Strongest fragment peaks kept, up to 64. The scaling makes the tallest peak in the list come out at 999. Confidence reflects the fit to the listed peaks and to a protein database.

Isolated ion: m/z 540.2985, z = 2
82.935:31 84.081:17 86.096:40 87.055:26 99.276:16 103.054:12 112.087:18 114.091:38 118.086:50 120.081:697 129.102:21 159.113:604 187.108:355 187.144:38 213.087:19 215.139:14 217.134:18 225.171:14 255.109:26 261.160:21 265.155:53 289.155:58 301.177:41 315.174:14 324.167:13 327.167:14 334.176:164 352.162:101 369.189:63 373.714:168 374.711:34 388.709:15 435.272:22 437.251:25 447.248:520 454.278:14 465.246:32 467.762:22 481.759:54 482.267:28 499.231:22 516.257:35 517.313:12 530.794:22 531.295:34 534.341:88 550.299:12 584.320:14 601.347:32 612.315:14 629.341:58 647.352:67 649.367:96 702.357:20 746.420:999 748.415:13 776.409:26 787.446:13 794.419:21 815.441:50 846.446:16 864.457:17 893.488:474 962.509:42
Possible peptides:
1. SVFPDRIFV (0.99)
Mods: none | Chemical formula: C52H78N12O13 | Precursor mass error: +1.2 ppm | Protein: GRB2-associated and regulator of MAPK protein 2 (GAREM2, Q75VX8) | Residues: 111-119 | Organism: Homo sapiens | Precursor neutral mass: 1078.582 Da | Residues the ladder does not order: S1-V2
Fragment assignments:
- 746.420: y6
- 120.081: Imm-F
- 159.113: a2
- 447.248: y7^2
- 893.488: y7
- 187.108: b2
- 373.714: y6^2
- 334.176: b3
- 649.367: y5
- 534.341: y4
- 369.189: internal PDR
- 629.341: internal PDRIF
- 481.759: b8^2
- 265.155: y2
- 815.441: b7
- 118.086: y1
- 962.509: b8
- 86.096: Imm-L/I
- 516.257: internal FPDR
- 531.295: p-H2O^2
- 261.160: internal IF
- 702.357: b6
- 213.087: internal PD
- 112.087: Imm-R-NH3
- 787.446: a7
- 517.313: y4-NH3

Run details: Source species: Homo sapiens. Conditions of this sample: run type: fraction series; strain: SK-N-MC expressing HLA-A*02:01; material: cells; health: Ewing sarcoma; treatment: interferon gamma; dose: 100 IU/mL; time: 24 h; extract: HLA class I peptides (bb7.2 immunoprecipitation); fraction: 1. Enzyme field: none; sample not digested. Data were collected with HCD fragmentation on Orbitrap Fusion.